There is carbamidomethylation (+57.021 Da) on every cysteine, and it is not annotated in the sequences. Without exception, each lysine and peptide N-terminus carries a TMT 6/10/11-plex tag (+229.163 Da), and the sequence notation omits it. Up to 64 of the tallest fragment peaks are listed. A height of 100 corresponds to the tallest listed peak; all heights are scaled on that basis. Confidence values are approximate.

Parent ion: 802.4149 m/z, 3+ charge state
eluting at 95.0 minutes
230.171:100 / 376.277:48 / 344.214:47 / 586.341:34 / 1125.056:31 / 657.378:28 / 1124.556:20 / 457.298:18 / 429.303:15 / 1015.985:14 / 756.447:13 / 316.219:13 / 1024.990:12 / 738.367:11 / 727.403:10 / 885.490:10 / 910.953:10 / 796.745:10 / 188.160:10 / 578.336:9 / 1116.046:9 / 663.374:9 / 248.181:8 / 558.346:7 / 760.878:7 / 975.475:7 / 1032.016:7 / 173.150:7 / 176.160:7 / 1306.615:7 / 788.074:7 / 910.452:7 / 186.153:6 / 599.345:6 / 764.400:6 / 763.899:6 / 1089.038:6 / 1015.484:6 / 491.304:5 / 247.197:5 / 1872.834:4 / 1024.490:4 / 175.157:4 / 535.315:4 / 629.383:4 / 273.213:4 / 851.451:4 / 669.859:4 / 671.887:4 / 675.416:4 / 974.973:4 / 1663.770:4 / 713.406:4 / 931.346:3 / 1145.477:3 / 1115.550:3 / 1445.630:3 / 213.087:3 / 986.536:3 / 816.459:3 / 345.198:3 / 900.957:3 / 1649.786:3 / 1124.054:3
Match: unassigned

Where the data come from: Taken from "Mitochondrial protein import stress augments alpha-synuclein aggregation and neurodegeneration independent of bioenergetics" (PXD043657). Sample from Mus musculus. Sample conditions: material: spinal cord, Triton X-100 insoluble fraction; extract: 0.5% Triton X-100 insoluble fraction. The digesting enzyme was trypsin. Which instrument? Orbitrap Fusion Lumos.